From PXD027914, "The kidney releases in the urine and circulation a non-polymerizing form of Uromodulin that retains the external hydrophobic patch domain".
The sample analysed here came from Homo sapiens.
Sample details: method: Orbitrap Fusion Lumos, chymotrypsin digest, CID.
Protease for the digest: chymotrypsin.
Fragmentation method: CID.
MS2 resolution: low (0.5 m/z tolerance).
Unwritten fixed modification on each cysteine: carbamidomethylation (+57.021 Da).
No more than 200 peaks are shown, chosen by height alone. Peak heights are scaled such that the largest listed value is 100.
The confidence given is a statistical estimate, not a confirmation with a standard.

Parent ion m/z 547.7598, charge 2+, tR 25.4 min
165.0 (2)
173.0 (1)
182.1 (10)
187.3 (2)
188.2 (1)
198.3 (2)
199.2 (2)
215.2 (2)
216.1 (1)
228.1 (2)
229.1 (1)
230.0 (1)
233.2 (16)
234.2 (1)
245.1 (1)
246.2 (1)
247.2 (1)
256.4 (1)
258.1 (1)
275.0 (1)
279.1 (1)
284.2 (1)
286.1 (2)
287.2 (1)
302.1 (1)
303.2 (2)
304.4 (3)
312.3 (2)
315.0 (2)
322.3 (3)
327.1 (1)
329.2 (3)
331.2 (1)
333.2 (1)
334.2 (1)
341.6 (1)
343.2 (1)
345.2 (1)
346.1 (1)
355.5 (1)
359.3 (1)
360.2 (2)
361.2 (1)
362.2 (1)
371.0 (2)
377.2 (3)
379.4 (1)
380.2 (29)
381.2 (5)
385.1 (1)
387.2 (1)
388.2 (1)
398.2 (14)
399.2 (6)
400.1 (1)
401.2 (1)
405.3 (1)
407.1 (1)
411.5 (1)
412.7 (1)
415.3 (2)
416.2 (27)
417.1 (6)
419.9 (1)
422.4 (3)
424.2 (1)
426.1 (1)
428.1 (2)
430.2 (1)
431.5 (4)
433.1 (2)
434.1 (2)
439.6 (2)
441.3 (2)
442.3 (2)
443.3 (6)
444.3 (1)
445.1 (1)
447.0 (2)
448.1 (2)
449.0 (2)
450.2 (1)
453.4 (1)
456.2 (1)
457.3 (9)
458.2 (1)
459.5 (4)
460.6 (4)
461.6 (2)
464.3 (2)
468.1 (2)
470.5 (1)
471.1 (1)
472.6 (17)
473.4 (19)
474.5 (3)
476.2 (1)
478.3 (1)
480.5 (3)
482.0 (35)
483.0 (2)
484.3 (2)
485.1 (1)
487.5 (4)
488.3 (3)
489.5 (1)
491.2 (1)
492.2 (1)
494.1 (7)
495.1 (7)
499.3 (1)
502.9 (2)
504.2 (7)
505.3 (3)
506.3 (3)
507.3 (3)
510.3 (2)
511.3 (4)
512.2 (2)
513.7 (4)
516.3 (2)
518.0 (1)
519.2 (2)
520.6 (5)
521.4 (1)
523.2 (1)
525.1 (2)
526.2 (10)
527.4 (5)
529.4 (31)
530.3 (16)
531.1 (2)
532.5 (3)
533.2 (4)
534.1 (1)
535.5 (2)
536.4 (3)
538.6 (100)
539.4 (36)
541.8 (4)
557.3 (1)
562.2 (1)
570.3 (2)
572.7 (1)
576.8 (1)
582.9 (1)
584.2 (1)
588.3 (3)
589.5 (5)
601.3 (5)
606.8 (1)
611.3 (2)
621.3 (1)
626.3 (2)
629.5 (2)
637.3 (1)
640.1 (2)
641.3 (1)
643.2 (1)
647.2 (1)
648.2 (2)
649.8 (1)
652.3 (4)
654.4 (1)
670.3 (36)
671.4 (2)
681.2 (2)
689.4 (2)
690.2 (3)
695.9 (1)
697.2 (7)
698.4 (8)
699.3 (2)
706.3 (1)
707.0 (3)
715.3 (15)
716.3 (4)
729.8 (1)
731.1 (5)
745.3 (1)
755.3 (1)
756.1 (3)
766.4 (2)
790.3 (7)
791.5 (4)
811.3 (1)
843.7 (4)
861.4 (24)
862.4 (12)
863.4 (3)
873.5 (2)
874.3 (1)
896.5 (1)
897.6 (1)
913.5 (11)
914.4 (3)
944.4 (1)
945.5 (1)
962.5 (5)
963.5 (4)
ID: INTNTGNPTY
Posterior probability: 99%
Modifications: none | Monoisotopic mass: 1093.5040 Da | Mass error: +1.0 ppm | Matched intensity: 26% | Protein: Immunoglobulin heavy variable 7-4-1 (IGHV7-4-1, A0A0J9YVY3) | Position in protein: 70-79 | Protein's organism: Homo sapiens
Annotated peaks:
y1+: 182.1
b2+: 228.1
b3+: 329.2
y3+: 380.2
y3+ isotope: 381.2
b4+: 443.3
b4+ isotope: 444.3
b5-H2O+: 526.2
y5-H2O+: 533.2
y5-H2O+ isotope: 534.1
parent-H2O++: 538.6
b6+: 601.3
y6+: 652.3
b7-NH3+: 698.4
b7-NH3+ isotope: 699.3
b7+: 715.3
b7+ isotope: 716.3
y7+: 766.4
b9+: 913.5
b9+ isotope: 914.4